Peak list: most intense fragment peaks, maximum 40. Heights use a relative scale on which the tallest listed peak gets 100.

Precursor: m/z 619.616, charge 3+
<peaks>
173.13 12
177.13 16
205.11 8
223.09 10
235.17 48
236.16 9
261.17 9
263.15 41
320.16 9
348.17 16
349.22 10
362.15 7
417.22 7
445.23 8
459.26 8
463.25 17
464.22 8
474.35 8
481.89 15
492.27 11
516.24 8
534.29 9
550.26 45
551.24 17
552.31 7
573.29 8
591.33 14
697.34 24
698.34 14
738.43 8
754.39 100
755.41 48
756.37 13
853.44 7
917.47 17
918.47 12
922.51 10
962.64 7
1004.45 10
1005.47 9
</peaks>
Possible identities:
1) YVVTAGFDSYGFSDSNK: very strong
Monoisotopic mass: 1855.8265 Da
Explained intensity: 66%
Bonds covered: 12 of 16
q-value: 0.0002
From protein: Ig-like, group 2 (Ccel_3406, B8I1Q9)
Protein positions: 913-929
Species: Ruminiclostridium cellulolyticum
Marked peaks: y7 (754.39), a2 (235.17), y5 (550.26), b2 (263.15), y6 (697.34), y8 (917.47), y4 or b4 (463.25), y5 iso1 (551.24), y3 (348.17), b6 (591.33), y6 iso1 (698.34), y8 iso1 (918.47), y9 (1004.45), b5 (534.29), y2 (261.17), b6-18 (573.29), b7 (738.43), b5-18 (516.24), y8^2 (459.26), b8 (853.44), b3 (362.15)

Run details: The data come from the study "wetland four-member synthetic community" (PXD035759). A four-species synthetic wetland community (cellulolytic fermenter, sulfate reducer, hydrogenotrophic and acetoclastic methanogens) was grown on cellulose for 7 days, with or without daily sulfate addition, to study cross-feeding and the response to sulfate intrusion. Experimental condition: organism: Ruminiclostridium cellulolyticum + Desulfovibrio vulgaris + Methanospirillum hungatei + Methanosaeta concilii; strain: H10 + Hildenborough + JF-1 + GP6; material: cells (quad-culture cell pellet); medium: modified VM medium with 10 g/L cellulose. enzyme=trypsin. Setup: LTQ Orbitrap Elite, HCD. Fragments were measured at unit resolution, so match them within 0.5 m/z.